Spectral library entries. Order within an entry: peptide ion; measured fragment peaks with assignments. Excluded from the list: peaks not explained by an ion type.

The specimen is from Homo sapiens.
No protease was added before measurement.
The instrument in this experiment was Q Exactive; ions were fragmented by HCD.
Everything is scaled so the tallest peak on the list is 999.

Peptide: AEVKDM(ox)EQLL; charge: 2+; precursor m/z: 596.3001
84.045|125[imm E-H2O] 84.081|182[imm K-NH3] 86.097|999[imm L/I] 101.071|139[imm Q] 102.055|106[imm E] 132.102|220[y1]
173.092|291[a2] 201.087|501[b2] 245.186|262[y2] 300.155|54[b3] 410.180|51[b7²⁺] 474.210|128[b8²⁺]
530.757|59[b9²⁺] 819.355|150[b7] 875.416|60[y7-NH3] 883.418|61[b8-CH4SO] 947.414|338[b8] 991.516|64[y8]
1060.506|56[b9]
Posterior probability: 0.99